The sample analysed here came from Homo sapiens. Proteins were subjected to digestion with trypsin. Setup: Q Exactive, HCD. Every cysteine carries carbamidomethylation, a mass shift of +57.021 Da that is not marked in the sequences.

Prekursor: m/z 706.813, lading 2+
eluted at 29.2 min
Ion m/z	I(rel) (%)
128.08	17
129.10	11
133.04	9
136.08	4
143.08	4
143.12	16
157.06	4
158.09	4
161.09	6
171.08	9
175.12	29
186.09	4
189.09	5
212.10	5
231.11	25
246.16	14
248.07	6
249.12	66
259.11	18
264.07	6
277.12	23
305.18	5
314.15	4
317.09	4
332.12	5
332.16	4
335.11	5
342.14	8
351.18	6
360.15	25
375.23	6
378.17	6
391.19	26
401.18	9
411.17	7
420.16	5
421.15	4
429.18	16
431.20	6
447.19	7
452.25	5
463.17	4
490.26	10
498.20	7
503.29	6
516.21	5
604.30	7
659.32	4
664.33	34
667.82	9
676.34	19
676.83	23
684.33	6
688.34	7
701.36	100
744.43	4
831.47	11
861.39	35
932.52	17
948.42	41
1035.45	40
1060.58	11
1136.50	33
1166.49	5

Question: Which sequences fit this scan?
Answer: EFTSSCPNVSER
Assignment confidence: near certain, 99%

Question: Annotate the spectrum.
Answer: 175.12 is y1, 391.19 is y3, 490.26 is y4, 604.30 is y5, 701.36 is y6, 351.18 is y6^2, 861.39 is y7, 431.20 is y7^2, 948.42 is y8, 1035.45 is y9, 1136.50 is y10, 277.12 is b2, 378.17 is b3, 158.09 is y1-NH3, 684.33 is y6-NH3, 259.11 is b2-H2O, 360.15 is b3-H2O, 447.19 is b4-H2O, 249.12 is a2, 161.09 is internal TS-CO, 171.08 is internal TS-H2O, 189.09 is internal TS, 212.10 is internal PN, 248.07 is internal SC, 133.04 is imm. C(cam)

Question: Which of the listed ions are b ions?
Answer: b2 and b3.

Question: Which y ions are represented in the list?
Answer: y1, y3, y4, y5, y6, y7, y8, y9 and y10.

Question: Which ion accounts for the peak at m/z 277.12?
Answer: The peak at m/z 277.12 belongs to b2, i.e. the first 2 residues (EF), charge 1+.

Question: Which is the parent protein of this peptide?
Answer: Beta-crystallin A3 (CRYBA1, P05813), residues 47 to 58.